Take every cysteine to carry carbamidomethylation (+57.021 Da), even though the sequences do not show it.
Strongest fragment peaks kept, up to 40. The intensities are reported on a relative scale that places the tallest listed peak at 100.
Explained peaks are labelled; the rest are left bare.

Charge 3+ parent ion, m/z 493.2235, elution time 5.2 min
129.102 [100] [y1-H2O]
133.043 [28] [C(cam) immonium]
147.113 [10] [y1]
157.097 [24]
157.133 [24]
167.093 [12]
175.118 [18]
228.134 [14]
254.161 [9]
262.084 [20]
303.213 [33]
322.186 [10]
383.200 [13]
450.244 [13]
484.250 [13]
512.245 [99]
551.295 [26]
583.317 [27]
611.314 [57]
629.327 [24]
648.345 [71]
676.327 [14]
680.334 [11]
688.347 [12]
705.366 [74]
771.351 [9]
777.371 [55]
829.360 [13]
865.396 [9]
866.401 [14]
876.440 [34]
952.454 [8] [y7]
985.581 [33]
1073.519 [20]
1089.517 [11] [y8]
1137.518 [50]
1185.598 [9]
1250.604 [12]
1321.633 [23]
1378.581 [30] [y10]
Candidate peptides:
- VCEHCFQELQK: probable, 90%
PTMs: only the fixed ones
Backbone bonds with an ion: 4 of 10
Precursor neutral mass: 1476.649 Da

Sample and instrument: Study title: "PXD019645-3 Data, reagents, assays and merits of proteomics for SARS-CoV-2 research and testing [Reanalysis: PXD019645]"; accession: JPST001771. Conditions of this sample: material: cells. The proteins had been digested by trypsin. Measured on Orbitrap Fusion Lumos.